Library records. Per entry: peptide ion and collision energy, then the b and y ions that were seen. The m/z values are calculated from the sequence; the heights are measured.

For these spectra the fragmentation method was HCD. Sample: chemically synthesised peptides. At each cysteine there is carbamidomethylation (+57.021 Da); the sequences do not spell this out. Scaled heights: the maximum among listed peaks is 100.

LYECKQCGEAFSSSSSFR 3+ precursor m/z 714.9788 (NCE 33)
175.119 15 y1
277.155 30 b2
322.187 4 y2
406.197 5 b3
409.219 6 y3
496.251 14 y4
520.220 2 b8 2+
583.283 28 y5
584.742 3 b9 2+
661.278 2 y12 2+
670.315 52 y6
725.307 2 y13 2+
757.348 100 y7
780.827 2 b13 2+
789.354 9 y14 2+
822.381 5 b6
869.370 7 y15 2+
904.416 51 y8
933.891 9 y16 2+
975.453 32 y9
982.412 2 b7
1015.423 4 y17 2+
1039.434 2 b8
1104.496 7 y10
1161.517 18 y11
1168.476 3 b9
1239.513 4 b10
1321.548 17 y12
1449.606 10 y13

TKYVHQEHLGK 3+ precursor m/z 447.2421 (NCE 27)
147.113 5 y1
204.134 11 y2
227.642 1 y4 2+
230.150 12 b2
292.164 1 y5 2+
315.174 4 b5 2+
317.218 7 y3
356.193 4 y6 2+
379.203 2 b6 2+
393.213 3 b3
424.722 37 y7 2+
443.725 2 b7 2+
454.277 5 y4
474.257 15 y8 2+
492.282 1 b4
512.254 7 b8 2+
555.788 100 y9 2+
568.796 3 b9 2+
583.320 7 y5
597.307 7 b10 2+
619.836 15 y10 2+
629.341 4 b5
711.378 10 y6
848.437 8 y7
886.442 1 b7
947.506 1 y8
1023.501 1 b8
1110.569 1 y9

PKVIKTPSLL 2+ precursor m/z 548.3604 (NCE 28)
132.102 15 y1
226.155 82 b2
245.186 11 y2
325.223 37 b3
382.755 2 b7 2+
426.271 12 b8 2+
429.271 35 y4
438.307 15 b4
482.813 42 b9 2+
499.834 28 y9 2+
530.318 19 y5
566.402 5 b5
658.413 26 y6
667.450 9 b6
771.497 50 y7
851.535 9 b8
870.566 100 y8
964.619 10 b9
998.661 13 y9

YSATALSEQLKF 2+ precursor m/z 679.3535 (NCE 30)
166.086 16 y1
251.103 92 b2
294.181 82 y2
322.140 19 b3
407.265 23 y3
423.187 21 b4
432.745 3 y7 2+
494.225 18 b5
518.787 3 y9 2+
535.324 21 y4
607.309 11 b6
664.366 23 y5
694.341 2 b7
751.398 100 y6
823.383 2 b8
864.483 87 y7
935.520 82 y8
951.442 5 b9
1036.567 71 y9
1064.526 5 b10
1107.604 66 y10
1194.636 44 y11

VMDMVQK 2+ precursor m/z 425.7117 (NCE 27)
147.113 5 y1
231.116 10 b2
275.171 14 y2
310.657 1 y5 2+
346.143 7 b3
374.240 12 y3
376.177 4 y6 2+
477.184 1 b4
505.280 14 y4
620.307 100 y5
751.348 54 y6

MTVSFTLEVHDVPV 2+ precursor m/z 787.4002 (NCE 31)
215.139 100 y2
233.095 18 b2
314.207 2 y3
332.164 3 b3
419.196 4 b4
566.293 7 y5
630.800 2 b11 2+
665.362 3 y6
794.404 15 y7
907.488 2 y8
909.439 2 b8
1008.536 7 y9
1145.566 2 b10
1155.604 3 y10
1242.636 10 y11
1260.593 27 b11
1359.661 21 b12

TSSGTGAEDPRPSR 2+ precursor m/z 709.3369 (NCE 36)
175.119 5 y1
189.087 3 b2
333.140 1 b4
359.204 17 y3
434.188 2 b5
491.210 1 b6
492.746 2 y9 2+
543.270 1 y10 2+
562.247 1 b7
571.781 1 y11 2+
612.358 100 y5
615.297 3 y12 2+
658.813 2 y13 2+
691.289 2 b8
806.316 13 b9
856.427 1 y7
984.486 1 y9
1059.470 2 b11
1142.555 1 y11
1243.555 1 b13

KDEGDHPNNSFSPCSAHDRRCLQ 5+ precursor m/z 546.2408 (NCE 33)
147.076 8 y1
244.129 4 b2
328.831 1 y7 3+
341.643 1 b6 2+
365.488 1 b10 3+
366.700 7 y5 2+
373.172 1 b3
381.521 1 y9 3+
424.214 1 y6 2+
430.193 1 b4
434.865 1 y10 3+
443.522 3 b12 3+
447.191 5 b8 2+
467.215 45 y11 3+
492.743 4 y7 2+
496.226 5 y12 3+
504.212 17 b9 2+
528.262 5 y8 2+
545.220 3 b5
547.729 37 b10 2+
571.778 40 y9 2+
576.292 1 y4
621.263 15 b11 2+
651.793 47 y10 2+
664.779 10 b12 2+
682.279 9 b6
700.320 100 y11 2+
732.393 5 y5
743.836 16 y12 2+
817.370 2 y13 2+

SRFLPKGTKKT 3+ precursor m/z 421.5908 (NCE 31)
120.066 21 y1
239.155 4 y4 2+
244.140 21 b2
248.160 10 y2
380.240 5 y7 2+
391.209 45 b3
393.735 6 b7 2+
477.303 12 y4
504.293 100 b4
508.306 16 b9 2+
534.325 15 y5
572.353 8 b10 2+
662.420 5 y6
729.441 7 b6
759.472 4 y7
786.462 5 b7
887.510 3 b8
1015.605 3 b9

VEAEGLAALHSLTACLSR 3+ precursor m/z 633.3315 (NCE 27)
175.119 1 y1
229.118 45 b2
262.151 1 y2
268.136 1 y4 2+
300.155 10 b3
354.179 1 y6 2+
375.235 1 y3
429.198 3 b4
454.237 1 y8 2+
486.219 1 b5
496.264 1 b10 2+
522.766 5 y9 2+
535.266 2 y4
539.780 1 b11 2+
579.308 2 y10 2+
599.304 1 b6
606.303 3 y5
614.827 5 y11 2+
646.846 1 b13 2+
650.346 16 y12 2+
670.341 1 b7
706.888 5 y13 2+
735.398 31 y14 2+
741.378 1 b8
799.920 21 y15 2+
818.922 1 b16 2+
820.435 3 y7
835.438 100 y16 2+
899.959 19 y17 2+
907.467 9 y8
1044.526 9 y9
1157.609 2 y10
1228.647 1 y11
1299.684 1 y12

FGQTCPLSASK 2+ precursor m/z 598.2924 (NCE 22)
147.113 7 y1
205.097 11 b2
234.145 15 y2
305.182 11 y3
333.156 40 b3
381.694 1 y7 2+
392.214 24 y4
432.218 2 y8 2+
434.203 24 b4
496.247 54 y9 2+
505.298 2 y5
524.758 17 y10 2+
594.234 27 b5
602.351 88 y6
762.381 58 y7
804.371 10 b7
863.429 100 y8
891.403 4 b8
962.440 7 b9
991.488 8 y9
1048.509 19 y10

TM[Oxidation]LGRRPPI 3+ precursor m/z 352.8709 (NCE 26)
132.102 1 y1
229.155 2 y2
249.090 4 b2
319.708 1 y5 2+
326.207 10 y3
348.219 20 y6 2+
366.203 1 b6 2+
404.761 100 y7 2+
414.729 1 b7 2+
478.279 66 y8 2+
482.309 1 y4

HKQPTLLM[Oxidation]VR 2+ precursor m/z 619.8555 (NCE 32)
175.119 17 y1
266.161 71 b2
394.220 35 b3
421.223 3 y3
532.800 2 b9 2+
534.307 4 y4
551.326 16 y9 2+
647.391 2 y5
748.439 4 y6
845.491 100 y7
973.550 74 y8
1064.592 3 b9
1101.645 8 y9

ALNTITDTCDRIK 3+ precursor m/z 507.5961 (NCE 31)
147.113 47 y1
185.128 39 b2
260.197 9 y2
299.171 5 b3
396.705 12 y6 2+
416.298 26 y3
454.219 6 y7 2+
504.743 49 y8 2+
531.325 4 y4
561.285 36 y9 2+
611.808 36 y10 2+
668.830 100 y11 2+
691.356 10 y5
725.372 6 y12 2+
792.403 18 y6
907.430 17 y7
990.456 4 b9
1008.478 45 y8
1121.562 9 y9